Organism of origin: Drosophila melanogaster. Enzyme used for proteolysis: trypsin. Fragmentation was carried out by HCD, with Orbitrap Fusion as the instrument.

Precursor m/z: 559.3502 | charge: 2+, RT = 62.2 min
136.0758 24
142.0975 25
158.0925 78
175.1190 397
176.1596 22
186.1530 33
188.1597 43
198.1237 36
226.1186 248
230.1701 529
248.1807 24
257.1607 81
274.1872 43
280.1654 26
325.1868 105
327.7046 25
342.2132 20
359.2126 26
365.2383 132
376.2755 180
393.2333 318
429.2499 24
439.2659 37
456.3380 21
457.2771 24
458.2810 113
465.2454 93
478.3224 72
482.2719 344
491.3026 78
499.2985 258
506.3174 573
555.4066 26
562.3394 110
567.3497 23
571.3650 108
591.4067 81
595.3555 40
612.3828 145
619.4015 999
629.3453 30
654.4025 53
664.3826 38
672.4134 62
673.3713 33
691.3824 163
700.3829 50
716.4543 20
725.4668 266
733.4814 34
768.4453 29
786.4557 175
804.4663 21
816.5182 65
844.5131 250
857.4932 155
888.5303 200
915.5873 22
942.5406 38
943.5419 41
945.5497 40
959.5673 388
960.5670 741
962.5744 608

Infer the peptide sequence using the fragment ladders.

The precursor, m/z 559.3502 with charge state 2+, has neutral mass 1116.686 Da.

With water plus a proton (19.018) as the starting point, the y ladder from the C-terminus reads:
y1 175.1190: +156.1012 = R
y2 274.1872: +99.0682 = V
y4 499.2985: +225.1113 = maybe P + Q; order not shown
y5 612.3828: +113.0843 = L/I
y6 725.4668: +113.0840 = L/I
Subtracting the last y ion from MH+: 392.23 = Y with the terminal +229.16

b series from the N-terminal end, starting value H+ (1.007):
b1 393.2333: +392.2260 = Y with the terminal +229.16
b2 506.3174: +113.0841 = L/I
b3 619.4015: +113.0841 = L/I
b4 716.4543: +97.0528 = P
b5 844.5131: +128.0588 = Q
Between the last b ion and the whole peptide (MH+ - H2O): 255.17 = maybe R + V; order not shown

Calculated mass 1116.686 Da; matched peptide (tmt)-YLLPQVR. Telling L from I takes more than these masses.

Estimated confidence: 99%
Peak labels:
y1 175.1190
y2 274.1872
y4 499.2985
y5 612.3828
y6 725.4668
b1 393.2333
b2 506.3174
b3 619.4015
b4 716.4543
b5 844.5131
y1-NH3 158.0925
y2-NH3 257.1607
y4-NH3 482.2719
y5-NH3 595.3555
a1 365.2383
a2 478.3224
a3 591.4067
a5 816.5182
int. PQ-CO 198.1237
int. PQ 226.1186
int. PQV 325.1868
Y immonium 136.0758
whole tag 230.1701